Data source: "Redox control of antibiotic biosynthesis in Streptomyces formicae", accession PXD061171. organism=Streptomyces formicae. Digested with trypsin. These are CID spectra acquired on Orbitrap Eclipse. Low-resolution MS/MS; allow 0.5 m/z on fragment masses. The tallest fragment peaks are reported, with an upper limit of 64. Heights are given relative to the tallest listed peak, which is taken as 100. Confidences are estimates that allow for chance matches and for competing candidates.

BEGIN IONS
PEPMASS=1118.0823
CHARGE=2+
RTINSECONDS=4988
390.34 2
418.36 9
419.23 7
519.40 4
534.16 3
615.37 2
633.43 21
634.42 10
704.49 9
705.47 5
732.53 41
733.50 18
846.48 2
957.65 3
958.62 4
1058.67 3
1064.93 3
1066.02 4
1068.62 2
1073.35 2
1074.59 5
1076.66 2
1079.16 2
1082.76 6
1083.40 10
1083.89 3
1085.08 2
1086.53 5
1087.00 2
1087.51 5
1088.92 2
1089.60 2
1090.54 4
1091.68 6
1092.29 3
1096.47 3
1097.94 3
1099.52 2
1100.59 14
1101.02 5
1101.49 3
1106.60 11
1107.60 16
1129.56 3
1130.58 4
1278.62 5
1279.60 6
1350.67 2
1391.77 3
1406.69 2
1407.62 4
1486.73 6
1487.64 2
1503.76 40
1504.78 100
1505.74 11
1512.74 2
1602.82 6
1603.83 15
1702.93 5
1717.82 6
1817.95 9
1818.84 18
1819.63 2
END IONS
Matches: {"(tmtpro)-LTNVPGAGDNFLVVDEDR": "99%"}
Modifications: a TMTpro tag on the N-terminus
Molecular formula: C91[13C]7H156N24[15N]2O33
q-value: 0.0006
Protein's organism: Streptomyces formicae
Measured neutral mass: 2234.150 Da
Specificity: one end was not made by the enzyme
Residues whose order the peaks leave open: G6-A7, G8-D9, N10-V14, E16-R18
Ions assigned: b4 732.53 | y14 1503.76 | b3 or y5 633.43 | b4 isotope 733.50 | y9 1106.60 | y17 1817.95 | a4 704.49 | b1 418.36 | y3 419.23 | y14-NH3 1486.73 | y15 1602.82 | y11 1278.62 | b2 519.40 | b7 957.65 | b9 1129.56 | y4 534.16 | y14-NH3 isotope 1487.64 | y13 1406.69 | y9-NH3 1089.60 | a1 390.34